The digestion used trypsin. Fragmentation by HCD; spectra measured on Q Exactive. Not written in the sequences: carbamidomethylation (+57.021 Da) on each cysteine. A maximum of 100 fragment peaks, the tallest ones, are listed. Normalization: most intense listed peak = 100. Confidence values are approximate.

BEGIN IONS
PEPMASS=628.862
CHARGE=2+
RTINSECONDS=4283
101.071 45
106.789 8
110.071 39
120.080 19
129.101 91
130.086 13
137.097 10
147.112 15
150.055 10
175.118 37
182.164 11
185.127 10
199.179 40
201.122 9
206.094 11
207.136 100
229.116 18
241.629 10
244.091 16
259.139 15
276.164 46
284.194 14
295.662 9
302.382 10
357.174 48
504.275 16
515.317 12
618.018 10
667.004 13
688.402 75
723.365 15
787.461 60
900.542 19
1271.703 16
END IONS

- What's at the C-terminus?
  Arginine, symbol R.

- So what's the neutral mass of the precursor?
  Neutral mass: 1255.709 Da; formula: (m/z − 1.00728) × 2.

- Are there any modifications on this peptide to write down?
  Modifications to report: none.

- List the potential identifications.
  LDQLVALVETR
Reliability: almost certain

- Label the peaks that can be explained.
    101.071 Q immonium
  175.118 y(1)
  201.122 a(2)
  229.116 b(2)
  259.139 y(2)-17
  276.164 y(2)
  284.194 int. LVA
  357.174 b(3)
  504.275 y(4)
  787.461 y(7)
  900.542 y(8)

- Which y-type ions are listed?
  y1, y2, y4, y7 and y8.

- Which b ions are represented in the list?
  b2 and b3.

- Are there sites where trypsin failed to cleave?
  Missed sites: 0.